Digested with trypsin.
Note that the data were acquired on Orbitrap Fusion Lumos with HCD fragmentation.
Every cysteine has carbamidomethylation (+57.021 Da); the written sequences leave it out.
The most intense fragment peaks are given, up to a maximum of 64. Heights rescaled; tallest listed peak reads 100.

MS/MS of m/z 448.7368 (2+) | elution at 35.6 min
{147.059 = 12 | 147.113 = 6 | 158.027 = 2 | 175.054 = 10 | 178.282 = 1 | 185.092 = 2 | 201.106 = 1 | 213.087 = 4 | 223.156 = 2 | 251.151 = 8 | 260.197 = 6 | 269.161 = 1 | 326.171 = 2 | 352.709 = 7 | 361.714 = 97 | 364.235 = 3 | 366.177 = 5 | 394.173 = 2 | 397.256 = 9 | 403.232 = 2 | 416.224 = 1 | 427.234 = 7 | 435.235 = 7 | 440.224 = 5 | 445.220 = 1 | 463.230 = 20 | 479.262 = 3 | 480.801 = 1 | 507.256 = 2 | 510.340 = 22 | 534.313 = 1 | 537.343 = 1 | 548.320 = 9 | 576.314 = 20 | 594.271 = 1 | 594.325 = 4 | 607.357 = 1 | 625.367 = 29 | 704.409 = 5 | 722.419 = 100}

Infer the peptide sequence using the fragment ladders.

The precursor at m/z 448.7368, charge 2+, has a neutral mass of 895.459 Da.

Here is the y series, read from the C-terminus and starting from water plus a proton (19.018):
y1 147.113: +128.095 = K
y2 260.197: +113.084 = L/I
y3 397.256: +137.059 = H
y4 510.340: +113.084 = L/I
y5 625.367: +115.027 = D
y6 722.419: +97.052 = P
MH+ exceeds the last y ion by 174.05, corresponding to perhaps S + S

Result: <gap 174.05>PDLHLK, incomplete where a mass is shown. Any L could be I.

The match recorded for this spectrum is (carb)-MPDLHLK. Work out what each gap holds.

174.05 = (carb)-M (calculated 174.046)
The peptide's calculated mass is 895.459 Da.

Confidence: 90%
Fragment ions:
722.419 y6
361.714 y6++
625.367 y5
510.340 y4
576.314 int(PDLHL)
463.230 int(PDLH)
147.059 a1
175.054 b1
397.256 y3
251.151 int(LH)
352.709 y6-H2O++
147.113 y1
260.197 y2
440.224 precursor-NH3++
366.177 int(DLH)
704.409 y6-H2O
213.087 int(PD)
364.235 int(LHL)
479.262 int(DLHL)
326.171 int(PDL)
223.156 int(LH-CO)
185.092 int(PD-CO)
607.357 y5-H2O